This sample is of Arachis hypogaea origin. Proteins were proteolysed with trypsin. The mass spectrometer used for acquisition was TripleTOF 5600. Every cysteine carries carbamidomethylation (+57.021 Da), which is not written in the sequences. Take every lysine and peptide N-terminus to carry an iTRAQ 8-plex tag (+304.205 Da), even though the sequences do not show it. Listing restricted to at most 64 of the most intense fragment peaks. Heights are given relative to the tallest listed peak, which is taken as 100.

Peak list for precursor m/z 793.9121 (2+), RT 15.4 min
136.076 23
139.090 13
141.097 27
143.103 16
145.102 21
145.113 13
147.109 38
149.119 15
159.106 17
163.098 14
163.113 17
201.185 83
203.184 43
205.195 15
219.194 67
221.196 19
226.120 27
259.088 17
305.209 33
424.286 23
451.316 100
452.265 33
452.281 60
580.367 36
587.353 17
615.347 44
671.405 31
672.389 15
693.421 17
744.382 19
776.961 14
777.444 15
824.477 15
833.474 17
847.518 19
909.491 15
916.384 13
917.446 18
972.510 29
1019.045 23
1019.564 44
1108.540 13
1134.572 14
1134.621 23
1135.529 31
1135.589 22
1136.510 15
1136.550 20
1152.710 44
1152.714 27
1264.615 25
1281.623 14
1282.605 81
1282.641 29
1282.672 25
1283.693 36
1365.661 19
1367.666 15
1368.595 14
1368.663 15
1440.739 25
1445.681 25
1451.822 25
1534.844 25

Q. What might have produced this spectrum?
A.
1) FYEGDGYK, probability 90%

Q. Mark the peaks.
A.
451.32 → y1
671.41 → y3
972.51 → y6
452.28 → b1
615.35 → b2
744.38 → b3
1136.51 → b7
424.29 → a1
587.35 → a2
136.08 → immonium Y